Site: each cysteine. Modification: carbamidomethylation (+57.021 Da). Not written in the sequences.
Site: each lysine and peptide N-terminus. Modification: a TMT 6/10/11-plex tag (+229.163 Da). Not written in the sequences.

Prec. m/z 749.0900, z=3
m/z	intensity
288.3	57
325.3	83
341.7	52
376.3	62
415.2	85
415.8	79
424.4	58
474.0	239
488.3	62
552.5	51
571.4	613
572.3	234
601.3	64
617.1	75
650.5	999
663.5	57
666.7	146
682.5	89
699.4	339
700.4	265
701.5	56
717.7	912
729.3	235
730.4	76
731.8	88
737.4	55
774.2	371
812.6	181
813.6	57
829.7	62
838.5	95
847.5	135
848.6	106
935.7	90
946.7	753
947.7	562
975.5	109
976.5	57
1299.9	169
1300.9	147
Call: IAAQSFVPVQYIQPGQ(+0.98)IR
Probability: 0.85
Alternatives: IAAQSFVPVQYIQ(+0.98)PGQIR (0.05)
The site of the modification is ambiguous.
PTMs: deamidation on Q16
Chemical formula: C101[13C]4H166N25[15N]O28
Precursor mass error: +0.5 ppm
Bonds covered: 8 of 17
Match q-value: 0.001
Source protein: Uncharacterized protein (PAPYR_5337, A0ABQ8UHU9)
Protein positions: 65-82
Organism: Paratrimastix pyriformis
Measured neutral mass: 2244.248 Da
Stretches of unproven order: I1-F6, P8-V9, P14-Q16, I17-R18
Annotation, taking the likeliest candidate:
  288.3 y2+ +IR
  571.4 y5+ +PGQ(+0.98)
  699.4 y6+ +Q
  812.6 y7+ +I
  975.5 y8+ +Y
  488.3 y8++
  552.5 y9++ +Q
  1299.9 y11+ +PV
  650.5 y11++
  847.5 b6+
  424.4 b6++
  946.7 b7+ +V
  474.0 b7++
  717.7 b11++
  774.2 b12++ +I
  838.5 b13++ +Q
  682.5 b5-H2O+ or y6-NH3+
  572.3 y5+ M+1
  813.6 y7+ M+1
  947.7 b7+ M+1
  976.5 y8+ M+1
  1300.9 y11+ M+1

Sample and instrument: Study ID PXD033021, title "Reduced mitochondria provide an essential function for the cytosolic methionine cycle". The specimen is from Paratrimastix pyriformis. Sample conditions: material: cells; tmt channels: differential centrifugation subcellular fractions (LOPIT). Proteolytic enzyme: trypsin. Instrument = Orbitrap Fusion; fragmentation = CID. Fragment m/z values are accurate only to about 0.5.